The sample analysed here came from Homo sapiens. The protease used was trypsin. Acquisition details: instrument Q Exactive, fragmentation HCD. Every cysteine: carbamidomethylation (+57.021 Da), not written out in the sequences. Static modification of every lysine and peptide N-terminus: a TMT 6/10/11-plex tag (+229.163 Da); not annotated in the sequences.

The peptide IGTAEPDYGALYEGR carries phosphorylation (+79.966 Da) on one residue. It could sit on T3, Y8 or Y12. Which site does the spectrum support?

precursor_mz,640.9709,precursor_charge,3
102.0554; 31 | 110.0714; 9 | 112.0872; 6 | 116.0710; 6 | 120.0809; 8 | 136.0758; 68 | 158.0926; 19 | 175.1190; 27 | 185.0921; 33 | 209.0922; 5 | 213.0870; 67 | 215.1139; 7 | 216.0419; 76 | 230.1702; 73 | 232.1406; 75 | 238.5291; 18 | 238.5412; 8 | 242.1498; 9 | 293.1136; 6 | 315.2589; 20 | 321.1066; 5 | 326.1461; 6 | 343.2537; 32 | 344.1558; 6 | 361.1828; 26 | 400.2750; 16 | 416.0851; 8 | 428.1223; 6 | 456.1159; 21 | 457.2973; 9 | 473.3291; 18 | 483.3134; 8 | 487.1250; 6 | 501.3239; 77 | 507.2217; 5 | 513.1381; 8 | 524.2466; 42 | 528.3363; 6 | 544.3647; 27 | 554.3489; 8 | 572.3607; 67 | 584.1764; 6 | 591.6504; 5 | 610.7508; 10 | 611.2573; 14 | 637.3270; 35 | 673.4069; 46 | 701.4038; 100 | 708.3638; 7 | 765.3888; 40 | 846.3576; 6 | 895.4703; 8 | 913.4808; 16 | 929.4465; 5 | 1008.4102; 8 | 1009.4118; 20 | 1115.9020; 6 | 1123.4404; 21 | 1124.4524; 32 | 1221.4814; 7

The ions y4 at 524.2466, y5 at 637.3270 and y7 at 765.3888 fit Y8 and not Y12. A fit to b3 at 501.3239, b4 at 572.3607 and b5 at 701.4038 is obtained with Y8 and not with T3. With the modification at Y8, the peptide reads IGTAEPDY(ph)GALYEGR.

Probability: 99%
Assigned peaks:
mz,ion
102.0554,immonium E
112.0872,immonium R-17
136.0758,immonium Y
158.0926,y1-17
175.1190,y1
185.0921,int. PD-28
213.0870,int. PD
215.1139,y2-17
216.0419,immonium Y(ph)
230.1702,tag ion
232.1406,y2
242.1498,int. GAL
293.1136,int. YE
315.2589,a1
343.2537,b1
344.1558,y3-17
361.1828,y3
400.2750,b2
416.0851,int. DY(ph)G
456.1159,int. PDY(ph)
473.3291,a3
483.3134,b3-18
487.1250,int. DY(ph)GA
501.3239,b3
507.2217,y4-17
513.1381,int. PDY(ph)G
524.2466,y4
544.3647,a4
554.3489,b4-18
572.3607,b4
584.1764,int. PDY(ph)GA
610.7508,y10^2+
611.2573,y10^2+ isotope
637.3270,y5
673.4069,a5
701.4038,b5
708.3638,y6
765.3888,y7
895.4703,b7-18
913.4808,b7
1008.4102,y8
1123.4404,y9